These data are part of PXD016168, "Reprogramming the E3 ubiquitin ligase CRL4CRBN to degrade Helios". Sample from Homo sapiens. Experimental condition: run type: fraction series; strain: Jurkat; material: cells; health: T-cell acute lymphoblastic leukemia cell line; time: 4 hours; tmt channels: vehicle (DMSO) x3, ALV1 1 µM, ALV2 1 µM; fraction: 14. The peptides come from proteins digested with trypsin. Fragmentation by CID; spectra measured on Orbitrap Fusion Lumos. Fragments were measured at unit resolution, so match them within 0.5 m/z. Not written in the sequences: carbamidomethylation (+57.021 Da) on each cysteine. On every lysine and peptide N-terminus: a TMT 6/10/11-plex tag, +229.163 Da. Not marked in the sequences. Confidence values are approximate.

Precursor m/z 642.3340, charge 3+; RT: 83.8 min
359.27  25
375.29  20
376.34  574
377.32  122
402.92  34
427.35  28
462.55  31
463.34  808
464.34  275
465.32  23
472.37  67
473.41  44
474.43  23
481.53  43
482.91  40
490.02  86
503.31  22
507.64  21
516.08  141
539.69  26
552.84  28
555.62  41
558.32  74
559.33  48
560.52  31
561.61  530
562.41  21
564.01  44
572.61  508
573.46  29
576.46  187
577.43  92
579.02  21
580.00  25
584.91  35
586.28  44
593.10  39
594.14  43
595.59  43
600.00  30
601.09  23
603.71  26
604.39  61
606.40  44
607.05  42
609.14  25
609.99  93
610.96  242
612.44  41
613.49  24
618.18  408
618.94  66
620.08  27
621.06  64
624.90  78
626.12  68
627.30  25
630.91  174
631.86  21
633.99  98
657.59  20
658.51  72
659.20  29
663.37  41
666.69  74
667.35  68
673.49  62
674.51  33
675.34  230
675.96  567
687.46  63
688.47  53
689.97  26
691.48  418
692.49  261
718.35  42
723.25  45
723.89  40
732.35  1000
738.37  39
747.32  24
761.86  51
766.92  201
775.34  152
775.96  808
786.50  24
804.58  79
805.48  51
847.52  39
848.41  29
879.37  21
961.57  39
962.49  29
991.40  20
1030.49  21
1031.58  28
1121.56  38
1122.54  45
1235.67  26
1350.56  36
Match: ELSQCNCIDLSK [0.99]
Modifications: only the fixed ones
Monoisotopic mass: 1923.9800 Da
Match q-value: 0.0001
From protein: Terminal uridylyltransferase 4 (TUT4, Q5TAX3)
Residues: 829-840
Precursor neutral mass: 1923.980 Da
Peaks accounted for:
376.34 y1
463.34 y2
576.46 y3
691.48 y4
804.58 y5
482.91 y6^2
472.37 b2
687.46 b4
847.52 b5
961.57 b6
1121.56 b7
561.61 b7^2
618.18 b8^2
673.49 y4-18
786.50 y5-18
610.96 y8-18^2
377.32 y1 isotope
464.34 y2 isotope
577.43 y3 isotope
805.48 y5 isotope
962.49 b6 isotope